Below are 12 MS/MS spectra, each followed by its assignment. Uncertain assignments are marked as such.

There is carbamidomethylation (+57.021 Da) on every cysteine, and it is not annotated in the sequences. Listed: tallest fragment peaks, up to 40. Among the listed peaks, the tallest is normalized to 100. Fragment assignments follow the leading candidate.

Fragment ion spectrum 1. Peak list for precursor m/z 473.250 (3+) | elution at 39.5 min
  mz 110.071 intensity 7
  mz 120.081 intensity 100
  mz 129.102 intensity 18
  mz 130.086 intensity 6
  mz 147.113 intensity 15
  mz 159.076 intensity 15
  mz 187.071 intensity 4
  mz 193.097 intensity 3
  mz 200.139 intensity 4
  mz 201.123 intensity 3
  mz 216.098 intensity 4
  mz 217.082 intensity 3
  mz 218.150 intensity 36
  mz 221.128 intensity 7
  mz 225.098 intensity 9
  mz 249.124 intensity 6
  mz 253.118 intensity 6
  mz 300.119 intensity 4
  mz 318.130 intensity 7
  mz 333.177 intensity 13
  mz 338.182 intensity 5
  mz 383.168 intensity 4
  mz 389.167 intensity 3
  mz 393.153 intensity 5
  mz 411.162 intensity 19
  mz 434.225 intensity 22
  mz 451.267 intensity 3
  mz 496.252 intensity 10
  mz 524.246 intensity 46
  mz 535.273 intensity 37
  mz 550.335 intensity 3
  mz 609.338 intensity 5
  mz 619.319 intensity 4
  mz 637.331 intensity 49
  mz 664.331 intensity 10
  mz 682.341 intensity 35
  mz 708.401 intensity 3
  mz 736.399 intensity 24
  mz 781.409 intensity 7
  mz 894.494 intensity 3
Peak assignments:
147.11  y1 +K
218.15  y2 +A
333.18  y3 +D
434.23  y4 +T
535.27  y5 +T
682.34  y6 +F
781.41  y7 +V
894.49  y8 +L
187.07  b2 +DA
411.16  b4 +SH
524.25  b5 +L
637.33  b6 +L
736.40  b7 +V
129.10  y1-H2O
130.09  y1-NH3
200.14  y2-H2O
201.12  y2-NH3
664.33  y6-H2O
393.15  b4-H2O
619.32  b6-H2O
159.08  a2
383.17  a4
496.25  a5
609.34  a6
708.40  a7
217.08  int. TD
221.13  int. FT-CO
225.10  int. SH
249.12  int. FT
300.12  int. TTD-H2O
318.13  int. TTD
338.18  int. SHL
389.17  int. TTDA
451.27  int. SHLL
110.07  imm H
120.08  imm F
Putative peptide: DASHLLVFTTDAK - 99%
PTMs: none
Calculated monoisotopic mass: 1416.7249 Da
Protein: Integrin beta-3 (ITGB3, P05106)
Location: 267-279
Neutral mass: 1416.728 Da

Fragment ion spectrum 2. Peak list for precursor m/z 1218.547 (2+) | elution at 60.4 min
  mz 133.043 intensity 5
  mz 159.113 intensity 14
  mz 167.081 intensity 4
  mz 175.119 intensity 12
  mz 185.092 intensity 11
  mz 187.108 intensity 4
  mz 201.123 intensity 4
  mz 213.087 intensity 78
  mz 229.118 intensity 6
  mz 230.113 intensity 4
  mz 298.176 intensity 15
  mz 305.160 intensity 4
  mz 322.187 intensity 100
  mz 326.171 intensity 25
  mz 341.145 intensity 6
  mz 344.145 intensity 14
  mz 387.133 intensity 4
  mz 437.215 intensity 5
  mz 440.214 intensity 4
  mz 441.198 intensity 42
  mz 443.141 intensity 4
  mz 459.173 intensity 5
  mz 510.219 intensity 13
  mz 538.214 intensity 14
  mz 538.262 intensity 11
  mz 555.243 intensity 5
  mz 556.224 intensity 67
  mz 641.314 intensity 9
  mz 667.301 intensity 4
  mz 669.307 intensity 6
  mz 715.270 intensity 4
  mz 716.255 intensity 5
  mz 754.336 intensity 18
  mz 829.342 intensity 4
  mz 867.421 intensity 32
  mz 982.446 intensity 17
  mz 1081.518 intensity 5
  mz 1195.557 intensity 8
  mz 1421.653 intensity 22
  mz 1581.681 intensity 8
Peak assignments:
175.12  y1 +R
322.19  y2 +F
437.22  y3 +D
538.26  y4 +T
667.30  y5 +E
754.34  y6 +S
867.42  y7 +I
982.45  y8 +D
1081.52  y9 +V
1195.56  y10 +N
1421.65  y12 +PE
1581.68  y13 +C
187.11  b2 +SV
305.16  y2-NH3
159.11  a2
185.09  int. PD-CO
201.12  int. IS
213.09  int. PD
229.12  int. DI
326.17  int. PDI
341.15  int. PEN
344.15  int. DID
387.13  int. CPE
440.21  int. PENV
441.20  int. PDID
459.17  int. DIDD
555.24  int. PENVD
556.22  int. PDIDD
669.31  int. PDIDDI
133.04  imm C(cam)
Putative peptide: SVPDIDDICPENVDISETDFR - 99%
PTMs: only the fixed ones
Calculated monoisotopic mass: 2435.0798 Da
Protein: Thrombospondin-1 (THBS1, P07996)
Location: 938-958
Neutral mass: 2435.079 Da

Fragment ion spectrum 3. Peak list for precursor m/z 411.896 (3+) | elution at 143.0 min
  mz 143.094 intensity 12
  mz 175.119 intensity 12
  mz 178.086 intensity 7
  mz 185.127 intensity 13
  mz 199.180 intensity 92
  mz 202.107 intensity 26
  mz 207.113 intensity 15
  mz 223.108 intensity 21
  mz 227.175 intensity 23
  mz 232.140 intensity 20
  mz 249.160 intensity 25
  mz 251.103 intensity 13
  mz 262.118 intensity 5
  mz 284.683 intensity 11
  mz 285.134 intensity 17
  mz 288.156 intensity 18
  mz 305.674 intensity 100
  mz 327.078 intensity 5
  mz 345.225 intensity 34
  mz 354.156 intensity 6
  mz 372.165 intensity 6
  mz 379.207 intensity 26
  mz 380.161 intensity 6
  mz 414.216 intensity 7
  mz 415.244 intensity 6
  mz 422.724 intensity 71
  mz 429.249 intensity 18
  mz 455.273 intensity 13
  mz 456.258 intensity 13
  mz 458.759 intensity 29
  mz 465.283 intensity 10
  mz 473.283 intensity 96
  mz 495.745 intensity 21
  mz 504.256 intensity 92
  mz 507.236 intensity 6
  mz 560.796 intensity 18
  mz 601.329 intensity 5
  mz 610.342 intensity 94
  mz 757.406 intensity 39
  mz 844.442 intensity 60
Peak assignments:
175.12  y1 +R
232.14  y2 +G
345.23  y3 +L
473.28  y4 +Q
610.34  y5 +H
305.67  y5++
757.41  y6 +F
379.21  y6++
844.44  y7 +S
422.72  y7++
504.26  y8++ +Y
560.80  y9++ +L
227.18  b2 +LL
455.27  y4-H2O
456.26  y4-NH3
414.22  y7-NH3++
495.75  y8-NH3++
199.18  a2
223.11  int. YS-CO
251.10  int. YS
285.13  int. FH
354.16  int. SFH-H2O
372.17  int. SFH
Putative peptide: LLYSFHQLGR - 99%
PTMs: none
Calculated monoisotopic mass: 1232.6666 Da
Protein: Apoptosis inhibitor 5 (API5, Q9BZZ5)
Location: 346-355
Neutral mass: 1232.666 Da

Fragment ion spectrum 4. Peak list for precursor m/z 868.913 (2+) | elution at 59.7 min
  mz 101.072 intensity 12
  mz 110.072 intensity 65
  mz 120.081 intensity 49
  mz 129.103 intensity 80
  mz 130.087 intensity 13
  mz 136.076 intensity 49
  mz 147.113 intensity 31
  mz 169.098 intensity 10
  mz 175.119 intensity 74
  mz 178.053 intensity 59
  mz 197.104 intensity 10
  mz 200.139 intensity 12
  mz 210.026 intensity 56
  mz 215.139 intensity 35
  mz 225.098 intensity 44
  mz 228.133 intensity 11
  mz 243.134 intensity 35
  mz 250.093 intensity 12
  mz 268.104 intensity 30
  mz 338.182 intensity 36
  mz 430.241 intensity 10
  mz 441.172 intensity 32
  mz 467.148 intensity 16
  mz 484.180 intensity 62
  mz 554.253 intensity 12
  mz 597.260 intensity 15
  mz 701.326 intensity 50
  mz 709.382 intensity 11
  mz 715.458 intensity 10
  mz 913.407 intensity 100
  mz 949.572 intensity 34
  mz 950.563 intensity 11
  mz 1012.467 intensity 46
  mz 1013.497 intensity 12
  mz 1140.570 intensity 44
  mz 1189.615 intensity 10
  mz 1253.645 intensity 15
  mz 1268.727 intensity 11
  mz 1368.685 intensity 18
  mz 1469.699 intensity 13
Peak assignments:
175.12  y1 +R
338.18  y2 +Y
554.25  y4 +SE
701.33  y5 +F
913.41  y7 +PD
1012.47  y8 +V
1140.57  y9 +K
1253.65  y10 +I
1368.69  y11 +D
268.10  b2 +[Carbamyl]-SH
484.18  b4 +TD
597.26  b5 +I
250.09  b2-H2O
110.07  imm H
120.08  imm F
136.08  imm Y
Putative peptide: [Carbamyl]-SHTDIKVPDFSEYR - 99%
PTMs: carbamylation on the N-terminus
Calculated monoisotopic mass: 1735.8166 Da
Neutral mass: 1735.811 Da

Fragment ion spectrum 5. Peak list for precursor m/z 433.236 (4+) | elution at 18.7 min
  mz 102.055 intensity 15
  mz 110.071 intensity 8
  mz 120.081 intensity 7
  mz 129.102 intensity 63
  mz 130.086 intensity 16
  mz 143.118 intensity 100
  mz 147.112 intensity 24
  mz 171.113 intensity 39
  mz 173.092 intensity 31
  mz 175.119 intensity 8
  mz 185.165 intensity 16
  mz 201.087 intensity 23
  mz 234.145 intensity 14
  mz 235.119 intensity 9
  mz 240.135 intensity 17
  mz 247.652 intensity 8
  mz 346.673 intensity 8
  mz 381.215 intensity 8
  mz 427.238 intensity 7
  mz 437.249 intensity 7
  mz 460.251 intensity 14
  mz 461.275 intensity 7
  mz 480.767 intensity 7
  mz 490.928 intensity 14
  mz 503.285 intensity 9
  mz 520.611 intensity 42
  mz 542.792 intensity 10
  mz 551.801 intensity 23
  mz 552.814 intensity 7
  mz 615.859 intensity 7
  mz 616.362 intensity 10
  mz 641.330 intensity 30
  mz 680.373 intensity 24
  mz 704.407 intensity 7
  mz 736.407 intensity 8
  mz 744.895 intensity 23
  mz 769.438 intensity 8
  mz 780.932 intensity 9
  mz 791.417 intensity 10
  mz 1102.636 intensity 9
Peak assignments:
147.11  y1 +K
234.15  y2 +S
381.22  y3 +F
641.33  y5 +PY
503.29  y8++ +HVK
551.80  y9++ +P
615.86  y10++ +K
680.37  y11++ +E
744.90  y12++ +E
520.61  y13+++ +A
171.11  b2 +AV
129.10  y1-H2O
130.09  y1-NH3
542.79  y9-H2O++
143.12  a2
173.09  int. AE-CO
201.09  int. AE
235.12  int. PH
102.06  imm E
110.07  imm H
120.08  imm F
616.36  y10++ isotope
Putative peptide: AVAEEKPHVKPYFSK - 99%
PTMs: none
Calculated monoisotopic mass: 1728.9199 Da
Protein: Myosin light chain kinase, smooth muscle (MYLK, Q15746)
Location: 1799-1813
Neutral mass: 1728.915 Da

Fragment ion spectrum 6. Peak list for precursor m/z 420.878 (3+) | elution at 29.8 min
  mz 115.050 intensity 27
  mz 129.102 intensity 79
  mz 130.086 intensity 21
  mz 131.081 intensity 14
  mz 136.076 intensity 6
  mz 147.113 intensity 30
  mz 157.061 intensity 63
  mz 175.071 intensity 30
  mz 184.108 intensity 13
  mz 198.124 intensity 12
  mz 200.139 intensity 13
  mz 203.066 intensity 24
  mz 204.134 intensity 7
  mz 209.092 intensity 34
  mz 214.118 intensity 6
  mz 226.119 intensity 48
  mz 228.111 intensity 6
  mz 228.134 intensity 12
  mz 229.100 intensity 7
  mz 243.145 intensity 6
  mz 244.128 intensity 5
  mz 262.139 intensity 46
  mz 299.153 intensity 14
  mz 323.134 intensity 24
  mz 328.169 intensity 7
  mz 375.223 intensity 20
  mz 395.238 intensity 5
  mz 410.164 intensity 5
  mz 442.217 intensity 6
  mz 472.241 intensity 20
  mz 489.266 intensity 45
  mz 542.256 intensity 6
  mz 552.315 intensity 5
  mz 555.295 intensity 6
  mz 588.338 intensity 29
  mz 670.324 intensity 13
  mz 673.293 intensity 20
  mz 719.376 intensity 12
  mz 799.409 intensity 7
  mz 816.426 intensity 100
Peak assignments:
147.11  y1 +K
262.14  y2 +D
375.22  y3 +L
489.27  y4 +N
588.34  y5 +V
719.38  y6 +M
816.43  y7 +P
203.07  b2 +SD
542.26  b5 +NKP
673.29  b6 +M
129.10  y1-H2O
130.09  y1-NH3
244.13  y2-H2O
472.24  y4-NH3
175.07  a2
200.14  int. NL-CO
214.12  int. VN
228.13  int. NL
229.10  int. PM
243.15  int. NK
328.17  int. PMV
555.30  int. PMVNL
670.32  int. PMVNLD
Putative peptide: SDNKPMVNLDK - 99%
PTMs: none
Calculated monoisotopic mass: 1259.6180 Da
Protein: SAP domain-containing ribonucleoprotein (SARNP, P82979)
Location: 139-149
Neutral mass: 1259.612 Da

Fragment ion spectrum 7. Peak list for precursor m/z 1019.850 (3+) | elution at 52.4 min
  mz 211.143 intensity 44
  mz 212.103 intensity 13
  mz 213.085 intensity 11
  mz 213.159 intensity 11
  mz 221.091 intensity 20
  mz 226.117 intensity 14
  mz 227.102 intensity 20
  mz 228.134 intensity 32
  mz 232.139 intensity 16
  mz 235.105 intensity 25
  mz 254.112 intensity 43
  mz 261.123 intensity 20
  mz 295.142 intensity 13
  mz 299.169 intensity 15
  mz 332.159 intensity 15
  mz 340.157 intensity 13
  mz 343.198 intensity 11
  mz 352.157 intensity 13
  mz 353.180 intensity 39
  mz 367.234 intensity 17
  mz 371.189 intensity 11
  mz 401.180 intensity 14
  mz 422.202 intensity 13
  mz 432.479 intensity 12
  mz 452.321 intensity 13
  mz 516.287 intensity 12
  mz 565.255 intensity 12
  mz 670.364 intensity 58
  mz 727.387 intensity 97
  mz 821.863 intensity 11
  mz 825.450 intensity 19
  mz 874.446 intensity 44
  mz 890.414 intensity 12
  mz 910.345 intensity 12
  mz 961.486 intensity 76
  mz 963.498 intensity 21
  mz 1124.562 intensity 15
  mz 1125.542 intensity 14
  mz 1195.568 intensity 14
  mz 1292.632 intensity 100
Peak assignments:
232.14  y2 +GR
516.29  y5 +ANV
670.36  y7 +PG
727.39  y8 +G
874.45  y9 +F
961.49  y10 +S
1124.56  y11 +Y
1195.57  y12 +A
1292.63  y13 +P
367.23  b4
211.14  int. PL
212.10  int. GPG
221.09  int. GY
226.12  int. PGA
332.16  int. PAY
371.19  int. PSSV
Putative peptide: IGVPLPSSVSFVTGYGGFPAYSFGPGANVGR - 90%
PTMs: none
Calculated monoisotopic mass: 3056.5396 Da
Protein: Collagen alpha-1(XV) chain (COL15A1, P39059)
Location: 47-77
Neutral mass: 3056.528 Da

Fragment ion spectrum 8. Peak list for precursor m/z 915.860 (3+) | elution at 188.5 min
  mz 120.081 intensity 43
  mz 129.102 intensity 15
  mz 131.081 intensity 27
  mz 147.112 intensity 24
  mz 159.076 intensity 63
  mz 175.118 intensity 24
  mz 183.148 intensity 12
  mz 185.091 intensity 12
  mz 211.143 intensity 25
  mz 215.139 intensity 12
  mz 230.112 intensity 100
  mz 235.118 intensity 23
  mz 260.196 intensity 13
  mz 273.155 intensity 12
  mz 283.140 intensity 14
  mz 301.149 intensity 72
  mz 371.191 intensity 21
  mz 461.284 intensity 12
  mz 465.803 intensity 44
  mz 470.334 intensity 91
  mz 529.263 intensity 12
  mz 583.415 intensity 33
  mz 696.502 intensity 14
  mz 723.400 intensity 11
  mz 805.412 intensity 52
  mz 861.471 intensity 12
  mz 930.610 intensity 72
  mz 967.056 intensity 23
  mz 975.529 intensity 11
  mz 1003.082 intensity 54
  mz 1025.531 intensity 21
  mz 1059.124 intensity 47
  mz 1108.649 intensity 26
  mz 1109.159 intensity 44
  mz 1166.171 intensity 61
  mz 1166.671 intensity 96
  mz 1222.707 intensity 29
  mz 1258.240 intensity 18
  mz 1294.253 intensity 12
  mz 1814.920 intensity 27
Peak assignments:
147.11  y1 +K
260.20  y2 +L
470.33  y4 +PL
583.42  y5 +L
696.50  y6 +I
930.61  y8 +PH
967.06  y16++
1059.12  y18++ +LA
1108.65  y19++ +V
1166.17  y20++ +D
1222.71  y21++ +L
1258.24  y22++ +A
159.08  b2 +SA
230.11  b3 +A
301.15  b4 +A
529.26  b6 +LD
129.10  y1-H2O
283.14  b4-H2O
723.40  b8-H2O
131.08  a2
273.16  a4
183.15  int. LP-CO
211.14  int. LP
235.12  int. PH
371.19  int. AALD
461.28  int. LLPH
1109.16  y19++ isotope
1166.67  y20++ isotope
Putative peptide: SAAALDVLANVYRDELLPHILPLLK with an M+1 precursor - 90%
PTMs: none
Calculated monoisotopic mass: 2743.5636 Da
Protein: Transportin-1 (TNPO1, Q92973)
Location: 387-411
Neutral mass: 2744.558 Da (M+1 peak)

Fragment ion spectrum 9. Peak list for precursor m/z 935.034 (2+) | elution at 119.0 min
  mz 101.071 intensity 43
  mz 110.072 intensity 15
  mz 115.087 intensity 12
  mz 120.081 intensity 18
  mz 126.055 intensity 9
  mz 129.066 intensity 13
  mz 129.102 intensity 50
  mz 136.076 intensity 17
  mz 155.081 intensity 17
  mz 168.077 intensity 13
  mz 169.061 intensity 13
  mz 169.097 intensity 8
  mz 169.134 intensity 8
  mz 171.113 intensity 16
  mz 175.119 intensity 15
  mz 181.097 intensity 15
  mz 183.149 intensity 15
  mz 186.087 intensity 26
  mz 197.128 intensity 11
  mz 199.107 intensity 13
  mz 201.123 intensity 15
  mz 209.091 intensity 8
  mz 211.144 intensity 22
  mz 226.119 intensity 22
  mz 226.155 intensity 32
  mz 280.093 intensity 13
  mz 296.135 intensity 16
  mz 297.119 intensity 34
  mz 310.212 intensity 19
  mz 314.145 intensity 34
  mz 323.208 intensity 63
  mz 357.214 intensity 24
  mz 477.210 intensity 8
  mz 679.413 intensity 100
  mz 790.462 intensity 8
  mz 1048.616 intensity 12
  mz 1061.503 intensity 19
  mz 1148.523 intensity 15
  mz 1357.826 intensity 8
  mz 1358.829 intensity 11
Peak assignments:
357.21  y4
679.41  y7 +PPK
1048.62  y10 +IQQ
1357.83  y13 +PLV
186.09  b2 +QG
314.15  b3 +Q
168.08  b2-H2O
169.06  b2-NH3
296.14  b3-H2O
297.12  b3-NH3
101.07  a1
226.12  int. PGA
310.21  int. PLV
323.21  int. PPK
1358.83  y13 isotope
Putative peptide: QGQPTPLVIQQPPKPGAL - 90%
PTMs: none
Calculated monoisotopic mass: 1868.0520 Da
Protein: Transcription initiation factor TFIID subunit 4 (TAF4, O00268)
Location: 735-752
Neutral mass: 1868.053 Da

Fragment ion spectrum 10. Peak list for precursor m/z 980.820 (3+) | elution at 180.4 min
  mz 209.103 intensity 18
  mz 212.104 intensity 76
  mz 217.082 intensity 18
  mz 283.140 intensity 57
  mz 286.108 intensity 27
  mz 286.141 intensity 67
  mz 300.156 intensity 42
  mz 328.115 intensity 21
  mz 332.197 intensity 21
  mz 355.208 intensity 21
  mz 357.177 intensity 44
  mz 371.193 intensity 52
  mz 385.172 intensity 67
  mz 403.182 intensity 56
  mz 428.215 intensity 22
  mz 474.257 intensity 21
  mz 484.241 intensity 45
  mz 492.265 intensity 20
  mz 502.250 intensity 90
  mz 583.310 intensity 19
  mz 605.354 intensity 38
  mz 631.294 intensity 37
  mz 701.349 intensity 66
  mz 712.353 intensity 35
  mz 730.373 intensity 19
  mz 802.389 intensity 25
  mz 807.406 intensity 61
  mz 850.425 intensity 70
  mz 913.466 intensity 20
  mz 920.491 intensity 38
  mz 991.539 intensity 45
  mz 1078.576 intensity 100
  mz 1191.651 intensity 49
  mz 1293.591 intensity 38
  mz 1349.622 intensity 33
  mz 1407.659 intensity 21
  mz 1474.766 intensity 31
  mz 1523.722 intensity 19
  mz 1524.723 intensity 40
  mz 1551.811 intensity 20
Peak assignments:
355.21  y3 +AHK
492.27  y4 +H
605.35  y5 +L
807.41  y7 +SD
920.49  y8 +L
991.54  y9 +A
1078.58  y10 +S
1191.65  y11 +L
1293.59  b25++
474.26  y4-H2O
283.14  int. PNA
300.16  int. DAL
Putative peptide: [Carbamyl]-ADALTNAVAHVDDMPNALSALSDLHAHK - 90%
PTMs: carbamylation on the N-terminus
Calculated monoisotopic mass: 2939.4196 Da
Protein: Hemoglobin subunit alpha (HBA1, P69905)
Location: 64-91
Neutral mass: 2939.438 Da

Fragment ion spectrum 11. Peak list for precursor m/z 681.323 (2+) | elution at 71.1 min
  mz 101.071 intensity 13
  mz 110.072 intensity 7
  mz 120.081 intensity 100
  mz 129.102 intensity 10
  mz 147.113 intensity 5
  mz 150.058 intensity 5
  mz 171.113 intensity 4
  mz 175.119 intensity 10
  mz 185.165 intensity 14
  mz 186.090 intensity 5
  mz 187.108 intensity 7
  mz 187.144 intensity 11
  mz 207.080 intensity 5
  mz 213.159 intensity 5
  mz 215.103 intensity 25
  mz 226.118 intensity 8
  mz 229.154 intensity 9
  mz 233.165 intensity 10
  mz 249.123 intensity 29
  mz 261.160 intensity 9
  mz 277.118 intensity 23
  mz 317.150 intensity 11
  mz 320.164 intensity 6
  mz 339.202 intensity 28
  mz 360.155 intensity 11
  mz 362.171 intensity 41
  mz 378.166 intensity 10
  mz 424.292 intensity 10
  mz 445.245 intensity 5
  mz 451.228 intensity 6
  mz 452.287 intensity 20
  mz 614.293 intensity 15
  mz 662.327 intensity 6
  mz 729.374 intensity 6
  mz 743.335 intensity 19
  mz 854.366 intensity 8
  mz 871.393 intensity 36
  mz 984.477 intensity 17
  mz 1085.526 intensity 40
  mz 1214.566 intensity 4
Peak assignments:
175.12  y1 +R
451.23  y3 +FE
614.29  y4 +Y
743.34  y5 +E
871.39  y6 +Q
984.48  y7 +L
1085.53  y8 +T
1214.57  y9 +E
277.12  b2 +FE
378.17  b3 +T
854.37  y6-NH3
360.16  b3-H2O
249.12  a2
101.07  imm Q
120.08  imm F
Putative peptide: FETLQEYFER - 99%
PTMs: none
Calculated monoisotopic mass: 1360.6299 Da
Protein: Apolipoprotein B-100 (APOB, P04114)
Location: 2074-2083
Neutral mass: 1360.631 Da

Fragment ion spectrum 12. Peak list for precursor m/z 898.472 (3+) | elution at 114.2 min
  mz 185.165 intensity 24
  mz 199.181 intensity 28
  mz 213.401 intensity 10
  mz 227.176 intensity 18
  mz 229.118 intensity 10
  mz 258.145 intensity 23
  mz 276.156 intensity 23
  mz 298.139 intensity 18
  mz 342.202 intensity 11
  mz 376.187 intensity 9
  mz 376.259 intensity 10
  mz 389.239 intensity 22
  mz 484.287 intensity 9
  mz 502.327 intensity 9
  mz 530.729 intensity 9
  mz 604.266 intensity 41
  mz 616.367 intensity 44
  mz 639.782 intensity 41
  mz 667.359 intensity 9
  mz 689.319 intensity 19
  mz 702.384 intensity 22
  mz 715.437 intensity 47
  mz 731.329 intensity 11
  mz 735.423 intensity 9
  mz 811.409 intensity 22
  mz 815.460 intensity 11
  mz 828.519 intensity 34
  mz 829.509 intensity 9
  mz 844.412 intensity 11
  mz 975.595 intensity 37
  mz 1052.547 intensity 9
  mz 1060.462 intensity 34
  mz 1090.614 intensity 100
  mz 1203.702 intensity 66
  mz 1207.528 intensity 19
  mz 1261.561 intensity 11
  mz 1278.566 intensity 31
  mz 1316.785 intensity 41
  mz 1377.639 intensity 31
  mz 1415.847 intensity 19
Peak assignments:
276.16  y2 +EK
389.24  y3 +L
502.33  y4 +L
616.37  y5 +N
715.44  y6 +V
828.52  y7 +L
975.60  y8 +F
1090.61  y9 +D
1203.70  y10 +L
1316.79  y11 +I
1415.85  y12 +V
229.12  b2 +ID
1060.46  b11
1207.53  b12 +F
1278.57  b13 +A
1377.64  b14 +V
258.15  a3
199.18  int. IL-CO
227.18  int. IL
342.20  int. ILD
376.19  int. LDF
Putative peptide: IDGSN[Deamidated]NTGSVNFAVILDFLVNLLEK - 35%; IDGSNN[Deamidated]TGSVNFAVILDFLVNLLEK - 35%; IDGSNNTGSVN[Deamidated]FAVILDFLVNLLEK - 25%
The site of the modification is ambiguous.
Protein: Collagen alpha-3(VI) chain (COL6A3, P12111)
Location: 247-271
Neutral mass: 2692.394 Da

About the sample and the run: The sample under study is from Homo sapiens. Fragmentation used: HCD.